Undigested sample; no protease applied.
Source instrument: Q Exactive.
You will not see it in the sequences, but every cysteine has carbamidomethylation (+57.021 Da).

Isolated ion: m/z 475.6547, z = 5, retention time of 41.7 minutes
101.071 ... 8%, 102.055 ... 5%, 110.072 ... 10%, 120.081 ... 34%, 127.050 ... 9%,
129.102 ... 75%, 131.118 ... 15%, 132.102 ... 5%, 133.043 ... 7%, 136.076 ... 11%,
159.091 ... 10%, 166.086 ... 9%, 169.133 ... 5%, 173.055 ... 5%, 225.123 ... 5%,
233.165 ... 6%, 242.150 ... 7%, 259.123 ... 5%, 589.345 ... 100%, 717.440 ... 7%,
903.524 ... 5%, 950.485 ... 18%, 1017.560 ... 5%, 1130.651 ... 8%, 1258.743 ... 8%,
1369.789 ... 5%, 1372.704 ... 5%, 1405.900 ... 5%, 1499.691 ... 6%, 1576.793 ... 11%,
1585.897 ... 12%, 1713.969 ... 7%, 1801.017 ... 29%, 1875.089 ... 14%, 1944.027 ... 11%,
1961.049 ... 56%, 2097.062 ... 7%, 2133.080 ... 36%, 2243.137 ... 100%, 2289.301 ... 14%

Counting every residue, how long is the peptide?
Residue count: 20.

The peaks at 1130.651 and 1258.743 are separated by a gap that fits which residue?
Difference 128.092, in line with lysine (K) (residue mass 128.095).

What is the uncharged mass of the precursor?
In daltons, 2373.237, from (m/z − 1.00728) × 5.

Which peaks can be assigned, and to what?
y5	589.35
y19-18	2243.14
y16	1961.05
y18	2133.08
Imm-F	120.08
y15	1801.02
y13	1585.90
y16-17	1944.03
Imm-W	159.09
y1	166.09
y10	1258.74
y9	1130.65
Imm-Q	101.07
y6	717.44
y14	1713.97
Imm-C(cam)	133.04
b2	242.15
b2-17	225.12
internal-GD	173.06
y11-17	1369.79
y7	903.52
y8	1017.56

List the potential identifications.
1) LQGDCSKAQQKLNWKPRVAF [high, 99%]